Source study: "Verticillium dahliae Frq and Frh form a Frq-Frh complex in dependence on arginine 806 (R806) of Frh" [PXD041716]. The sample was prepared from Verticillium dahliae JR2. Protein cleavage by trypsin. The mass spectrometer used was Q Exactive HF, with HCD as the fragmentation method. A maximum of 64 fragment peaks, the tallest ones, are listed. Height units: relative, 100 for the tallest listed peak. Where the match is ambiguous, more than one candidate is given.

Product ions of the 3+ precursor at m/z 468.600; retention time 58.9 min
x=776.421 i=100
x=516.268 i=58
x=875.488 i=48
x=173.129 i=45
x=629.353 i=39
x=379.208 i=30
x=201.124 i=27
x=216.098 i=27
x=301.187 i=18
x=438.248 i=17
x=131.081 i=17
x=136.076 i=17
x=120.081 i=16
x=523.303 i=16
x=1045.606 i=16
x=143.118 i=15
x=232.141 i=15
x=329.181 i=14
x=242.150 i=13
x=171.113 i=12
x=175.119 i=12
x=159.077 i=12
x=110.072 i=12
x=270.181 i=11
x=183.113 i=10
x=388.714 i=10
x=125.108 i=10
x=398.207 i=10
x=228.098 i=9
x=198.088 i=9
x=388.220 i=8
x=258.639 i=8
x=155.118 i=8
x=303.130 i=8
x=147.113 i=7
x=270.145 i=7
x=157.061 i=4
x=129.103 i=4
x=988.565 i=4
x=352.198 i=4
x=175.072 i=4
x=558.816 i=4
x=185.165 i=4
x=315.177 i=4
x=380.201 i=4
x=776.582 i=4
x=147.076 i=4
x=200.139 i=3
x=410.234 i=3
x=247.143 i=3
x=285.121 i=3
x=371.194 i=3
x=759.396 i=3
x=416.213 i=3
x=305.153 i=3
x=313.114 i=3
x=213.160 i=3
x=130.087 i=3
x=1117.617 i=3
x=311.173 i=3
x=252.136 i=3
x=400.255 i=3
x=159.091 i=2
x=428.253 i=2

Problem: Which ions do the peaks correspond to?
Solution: 175.119: y1, 232.141: y2, 379.208: y3, 516.268: y4, 258.639: y4(2+), 629.353: y5, 315.177: y5(2+), 776.421: y6, 388.714: y6(2+), 875.488: y7, 438.248: y7(2+), 988.565: y8, 1045.606: y9, 523.303: y9(2+), 558.816: y10(2+), 201.124: b2, 416.213: b5, 759.396: y6-NH3, 380.201: y6-NH3(2+), 183.113: b2-H2O, 270.145: b3-H2O, 398.207: b5-H2O, 173.129: a2, 388.220: a5, 131.081: int SA-CO, 143.118: int GL-CO, 147.076: int SS-CO, 157.061: int SS-H2O, 159.077: int SA, 171.113: int GL, 175.072: int SS, 185.165: int LV-CO, 198.088: int SAG-H2O, 213.160: int LV, 216.098: int SAG, 242.150: int AGL, 247.143: int VF, 270.181: int GLV, 303.130: int SSAG, 329.181: int SAGL, 110.072: Imm-H, 120.081: Imm-F

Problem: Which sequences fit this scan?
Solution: LSSAGLVFLHFGR (99%)